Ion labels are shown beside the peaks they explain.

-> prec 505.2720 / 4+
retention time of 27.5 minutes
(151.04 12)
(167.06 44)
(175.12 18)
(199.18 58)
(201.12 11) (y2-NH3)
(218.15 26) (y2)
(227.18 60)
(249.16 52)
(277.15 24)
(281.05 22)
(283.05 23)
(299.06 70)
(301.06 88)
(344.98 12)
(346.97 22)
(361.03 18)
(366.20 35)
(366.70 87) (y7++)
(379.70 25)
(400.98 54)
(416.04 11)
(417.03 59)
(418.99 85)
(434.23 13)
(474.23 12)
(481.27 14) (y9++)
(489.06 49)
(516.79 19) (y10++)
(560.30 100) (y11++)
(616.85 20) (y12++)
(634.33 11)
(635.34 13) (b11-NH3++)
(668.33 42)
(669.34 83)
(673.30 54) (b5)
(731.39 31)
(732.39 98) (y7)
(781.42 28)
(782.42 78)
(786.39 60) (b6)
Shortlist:
* TWRNDLISATKTQVADAK - 90%
Mass error: -0.2 ppm
Intensity explained: 30%
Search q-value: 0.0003
Precursor neutral mass: 2017.059 Da
Stretches of unproven order: T1-D5, T10-K11, T12-D16, A17-K18

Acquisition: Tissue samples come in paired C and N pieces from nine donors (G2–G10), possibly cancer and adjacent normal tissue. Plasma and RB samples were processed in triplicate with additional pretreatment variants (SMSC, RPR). Sample details: material: plasma. The digestion used trypsin. Fragmented using HCD.